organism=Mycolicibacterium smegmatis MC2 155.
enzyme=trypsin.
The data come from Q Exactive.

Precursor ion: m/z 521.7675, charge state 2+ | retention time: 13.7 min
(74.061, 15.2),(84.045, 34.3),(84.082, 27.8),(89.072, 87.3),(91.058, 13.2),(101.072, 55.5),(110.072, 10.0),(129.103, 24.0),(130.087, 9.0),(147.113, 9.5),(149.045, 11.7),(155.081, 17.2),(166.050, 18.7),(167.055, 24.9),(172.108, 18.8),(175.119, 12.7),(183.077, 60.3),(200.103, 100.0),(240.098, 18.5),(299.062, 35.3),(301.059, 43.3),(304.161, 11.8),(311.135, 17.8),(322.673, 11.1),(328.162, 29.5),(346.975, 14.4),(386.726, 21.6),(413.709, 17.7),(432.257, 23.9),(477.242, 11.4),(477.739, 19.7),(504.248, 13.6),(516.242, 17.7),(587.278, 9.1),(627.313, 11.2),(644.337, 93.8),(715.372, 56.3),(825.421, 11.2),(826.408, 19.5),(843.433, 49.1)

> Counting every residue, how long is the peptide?
9 residues in total.

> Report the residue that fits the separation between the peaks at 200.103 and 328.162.
The gap amounts to 128.059; the matching residue is glutamine (Q) at residue mass 128.059.

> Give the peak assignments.
147.113 is y1 +K | 432.257 is y3 +RE | 644.337 is y5 +PD | 322.673 is y5(2+) | 715.372 is y6 +A | 843.433 is y7 +Q | 200.103 is b2 +AQ | 328.162 is b3 +Q | 129.103 is y1-H2O | 130.087 is y1-NH3 | 627.313 is y5-NH3 | 825.421 is y7-H2O | 826.408 is y7-NH3 | 413.709 is y7-NH3(2+) | 477.242 is y8-H2O(2+) | 477.739 is y8-NH3(2+) | 183.077 is b2-NH3 | 311.135 is b3-NH3 | 172.108 is a2 | 84.045 is imm E-H2O | 84.082 is imm K-NH3 | 101.072 is imm Q

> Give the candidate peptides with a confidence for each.
- AQQAPDREK (confident)

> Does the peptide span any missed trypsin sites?
Uncut after R7; total 1.

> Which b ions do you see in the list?
b2 and b3.

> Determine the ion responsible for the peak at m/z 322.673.
The ion y5(2+) accounts for m/z 322.673: the last 5 residues (PDREK), charge 2+.

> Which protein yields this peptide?
Protein RecA (recA, Q59560), residues 2 to 10.